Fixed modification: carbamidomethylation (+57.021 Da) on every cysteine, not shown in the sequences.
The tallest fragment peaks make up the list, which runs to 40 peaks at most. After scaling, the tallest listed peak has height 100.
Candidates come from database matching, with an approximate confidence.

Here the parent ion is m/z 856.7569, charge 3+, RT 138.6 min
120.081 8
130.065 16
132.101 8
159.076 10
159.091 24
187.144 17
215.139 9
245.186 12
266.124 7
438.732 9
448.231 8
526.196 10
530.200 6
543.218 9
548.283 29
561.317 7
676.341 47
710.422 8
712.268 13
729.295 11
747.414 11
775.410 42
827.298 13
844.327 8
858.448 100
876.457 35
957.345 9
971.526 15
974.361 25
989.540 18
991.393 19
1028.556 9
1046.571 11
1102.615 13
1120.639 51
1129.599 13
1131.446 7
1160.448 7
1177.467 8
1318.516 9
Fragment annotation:
* 132.101 = y1
* 245.186 = y2
* 710.422 = y6
* 1120.639 = y10
* 543.218 = b5
* 729.295 = b6
* 844.327 = b7
* 991.393 = b8
* 1177.467 = b9
* 1102.615 = y10-H2O
* 526.196 = b5-NH3
* 712.268 = b6-NH3
* 827.298 = b7-NH3
* 974.361 = b8-NH3
* 1160.448 = b9-NH3
* 1318.516 = b11-NH3
* 159.076 = a2
* 530.200 = internal NNWD
* 548.283 = internal PEALH
* 676.341 = internal PEALHQ
* 120.081 = Imm-F
* 159.091 = Imm-W
Leading candidate: DAQNNWDFWTGLPEALHQVTIL
Estimated probability: 0.90
PTMs: none
Elemental formula: C118H170N30O35
Calculated mass: 2567.2445 Da
Intensity explained: 51%
Backbone bonds with an ion: 9 of 21
Neutral mass: 2567.249 Da

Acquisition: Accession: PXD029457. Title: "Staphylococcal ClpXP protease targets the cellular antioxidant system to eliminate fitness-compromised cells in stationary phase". The material is from Staphylococcus aureus. The digestion used trypsin. Acquired on Orbitrap Fusion Lumos.